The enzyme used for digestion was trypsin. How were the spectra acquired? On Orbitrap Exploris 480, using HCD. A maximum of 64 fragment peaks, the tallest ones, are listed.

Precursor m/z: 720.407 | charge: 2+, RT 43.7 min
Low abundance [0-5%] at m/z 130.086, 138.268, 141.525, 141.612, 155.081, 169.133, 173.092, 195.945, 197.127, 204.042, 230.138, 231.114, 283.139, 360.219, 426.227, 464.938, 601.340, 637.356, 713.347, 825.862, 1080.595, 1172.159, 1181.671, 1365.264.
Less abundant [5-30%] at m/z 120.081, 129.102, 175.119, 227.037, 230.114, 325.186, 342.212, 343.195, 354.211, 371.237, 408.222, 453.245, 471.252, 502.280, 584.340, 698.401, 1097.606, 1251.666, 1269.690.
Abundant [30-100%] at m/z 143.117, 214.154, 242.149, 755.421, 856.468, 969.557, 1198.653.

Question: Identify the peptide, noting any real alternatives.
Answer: {"(+57.02)-LATQLTGPVMPVR": "probable, 85%"}

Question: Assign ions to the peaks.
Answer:
m/z 143.117: a1+
m/z 856.468: y8+
m/z 214.154: a2+
m/z 755.421: y7+
m/z 1198.653: y11+
m/z 242.149: b2+
m/z 969.557: y9+
m/z 1097.606: y10+
m/z 230.114: internal TQ
m/z 698.401: y6+
m/z 453.245: b4-H2O+
m/z 371.237: y3+
m/z 175.119: y1+
m/z 343.195: b3+
m/z 1269.690: y12+
m/z 325.186: b3-H2O+
m/z 471.252: b4+
m/z 354.211: y3-NH3+
m/z 502.280: y4+
m/z 584.340: b5+
m/z 1251.666: y12-H2O+
m/z 173.092: internal AT
m/z 155.081: internal GP
m/z 197.127: internal PV
m/z 231.114: internal VM
m/z 1080.595: y10-NH3+
m/z 601.340: y5+
m/z 169.133: internal PV-CO

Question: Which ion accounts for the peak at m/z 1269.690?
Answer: The ion at m/z 1269.690 is y12+, corresponding to the last 12 residues (ATQLTGPVMPVR), charge 1+.